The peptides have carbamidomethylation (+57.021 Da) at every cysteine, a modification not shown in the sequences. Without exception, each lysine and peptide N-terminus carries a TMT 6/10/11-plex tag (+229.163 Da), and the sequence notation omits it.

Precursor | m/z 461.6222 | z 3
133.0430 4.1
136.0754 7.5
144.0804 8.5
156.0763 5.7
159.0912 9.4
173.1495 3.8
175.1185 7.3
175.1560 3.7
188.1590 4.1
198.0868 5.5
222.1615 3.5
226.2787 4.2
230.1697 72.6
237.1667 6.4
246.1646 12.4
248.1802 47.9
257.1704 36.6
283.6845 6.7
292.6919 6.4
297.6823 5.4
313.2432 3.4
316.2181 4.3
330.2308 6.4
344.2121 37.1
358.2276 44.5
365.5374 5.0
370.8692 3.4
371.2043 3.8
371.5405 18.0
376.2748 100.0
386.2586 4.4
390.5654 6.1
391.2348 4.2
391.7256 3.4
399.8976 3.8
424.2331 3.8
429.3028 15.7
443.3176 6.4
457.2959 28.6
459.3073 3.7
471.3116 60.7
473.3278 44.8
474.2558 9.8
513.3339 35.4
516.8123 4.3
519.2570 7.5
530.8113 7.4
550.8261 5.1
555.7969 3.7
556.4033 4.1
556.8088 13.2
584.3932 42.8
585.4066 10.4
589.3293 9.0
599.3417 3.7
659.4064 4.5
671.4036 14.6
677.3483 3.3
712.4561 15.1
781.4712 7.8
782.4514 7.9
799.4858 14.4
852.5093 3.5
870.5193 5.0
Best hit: QLLQSAHK
Chance of being right: 99%
Close rivals: nothing close
PTMs: only the fixed ones; Theoretical neutral mass: 1381.8447 Da; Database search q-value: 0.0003; Protein match: Anamorsin (CIAPIN1, Q6FI81); Position in protein: 49-56; Organism: Homo sapiens; Order taken from the database: none
Explained peaks:
m/z 230.1697: tag ion
m/z 257.1704: y2 2+
m/z 292.6919: y3 2+
m/z 330.2308: a1
m/z 358.2276: b1
m/z 376.2748: y1
m/z 443.3176: a2
m/z 471.3116: b2
m/z 513.3339: y2
m/z 556.4033: a3
m/z 584.3932: b3
m/z 671.4036: y4
m/z 712.4561: b4
m/z 781.4712: b5-H2O
m/z 799.4858: b5
m/z 852.5093: b6-H2O
m/z 870.5193: b6

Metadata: Source species: Homo sapiens. The study examines how the kinase MST4 drives osteosarcoma cell proliferation. SaOS-2 osteosarcoma cells overexpressing MST4 were compared with empty-vector control cells (three dish replicates each) by TMT-labelled quantitative proteomics, with follow-up PRM validation and siRNA knockdown of candidate proteins. The sample: strain: SaOS-2; material: osteosarcoma cells; tmt mix: MST4 overexpression and empty vector control, three replicates each. For digestion, trypsin was used. Instrument used: Orbitrap Fusion. Fragmentation used: HCD.